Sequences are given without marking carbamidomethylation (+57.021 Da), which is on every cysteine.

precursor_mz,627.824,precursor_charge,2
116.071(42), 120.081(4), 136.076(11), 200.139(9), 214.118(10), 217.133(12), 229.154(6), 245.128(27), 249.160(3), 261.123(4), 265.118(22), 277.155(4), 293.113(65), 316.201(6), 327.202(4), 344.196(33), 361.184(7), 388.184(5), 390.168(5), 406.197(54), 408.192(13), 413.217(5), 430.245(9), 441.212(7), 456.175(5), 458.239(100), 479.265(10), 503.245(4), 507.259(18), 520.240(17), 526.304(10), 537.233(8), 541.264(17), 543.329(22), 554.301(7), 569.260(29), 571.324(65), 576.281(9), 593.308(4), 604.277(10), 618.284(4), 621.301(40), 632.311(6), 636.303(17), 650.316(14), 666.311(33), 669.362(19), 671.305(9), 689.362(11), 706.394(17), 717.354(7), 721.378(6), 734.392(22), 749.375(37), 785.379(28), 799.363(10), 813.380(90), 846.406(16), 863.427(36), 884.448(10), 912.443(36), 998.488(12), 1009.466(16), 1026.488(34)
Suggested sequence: YEIYPFVNIP (99%)
Chemical formula: C63H87N11O16 | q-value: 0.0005 | Neutral mass: 1253.633 Da
Ion assignments: 458.239 is internal PFVN | 813.380 is b6 | 293.113 is b2 | 571.324 is internal PFVNI | 406.197 is b3 | 116.071 is y1 | 912.443 is b7 | 1026.488 is b8 | 666.311 is b5 | 344.196 is internal PFV | 569.260 is b4 | 265.118 is a2 | 669.362 is y6-NH3 | 507.259 is internal YPFV | 541.264 is a4 | 1009.466 is b8-NH3 | 408.192 is internal YPF | 136.076 is Y immonium | 884.448 is a7 | 361.184 is internal FVN | 229.154 is y2 | 388.184 is b3-H2O | 120.081 is F immonium | 327.202 is internal VNI

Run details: Protease: trypsin. MS/MS acquired on Q Exactive.